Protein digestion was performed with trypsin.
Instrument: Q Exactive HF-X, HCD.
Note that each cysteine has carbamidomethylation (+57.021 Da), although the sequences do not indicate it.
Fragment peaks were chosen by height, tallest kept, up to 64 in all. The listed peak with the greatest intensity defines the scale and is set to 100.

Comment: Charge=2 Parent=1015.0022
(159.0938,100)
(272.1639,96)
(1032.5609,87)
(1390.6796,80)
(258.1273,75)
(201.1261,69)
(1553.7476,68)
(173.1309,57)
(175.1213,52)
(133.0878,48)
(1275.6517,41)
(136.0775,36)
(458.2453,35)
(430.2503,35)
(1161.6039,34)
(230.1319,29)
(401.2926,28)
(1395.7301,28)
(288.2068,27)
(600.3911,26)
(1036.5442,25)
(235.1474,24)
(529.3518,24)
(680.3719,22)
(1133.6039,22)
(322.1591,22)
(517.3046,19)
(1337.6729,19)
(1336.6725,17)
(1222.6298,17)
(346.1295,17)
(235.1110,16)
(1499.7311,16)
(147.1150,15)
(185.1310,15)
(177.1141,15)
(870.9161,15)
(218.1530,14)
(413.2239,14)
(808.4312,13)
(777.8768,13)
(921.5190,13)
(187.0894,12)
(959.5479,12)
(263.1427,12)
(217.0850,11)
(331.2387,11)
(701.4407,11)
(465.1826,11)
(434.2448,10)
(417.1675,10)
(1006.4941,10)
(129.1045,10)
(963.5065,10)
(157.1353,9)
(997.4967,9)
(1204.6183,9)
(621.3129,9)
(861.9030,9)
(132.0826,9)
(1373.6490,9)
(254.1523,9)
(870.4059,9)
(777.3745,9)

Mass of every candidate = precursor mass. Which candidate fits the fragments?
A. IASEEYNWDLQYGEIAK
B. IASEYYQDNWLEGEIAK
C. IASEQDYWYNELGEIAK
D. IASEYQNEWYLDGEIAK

Result: A, IASEEYNWDLQYGEIAK. The b and y ion matches total 13 for A, 6 for B, 8 for C and 6 for D.

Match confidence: high
Peak labels: {"129.1045": "y1-H2O", "136.0775": "immonium Y", "147.1150": "y1", "157.1353": "a2", "159.0938": "immonium W", "185.1310": "b2", "201.1261": "y2-NH3", "218.1530": "y2", "254.1523": "b3-H2O", "272.1639": "b3", "331.2387": "y3", "346.1295": "int. SEE", "417.1675": "int. ASEE", "517.3046": "y5", "680.3719": "y6", "808.4312": "y7", "870.4059": "y14-H2O(2+)", "921.5190": "y8", "1036.5442": "y9", "1204.6183": "y10-H2O", "1222.6298": "y10", "1336.6725": "y11", "1337.6729": "y11+i", "1499.7311": "y12"}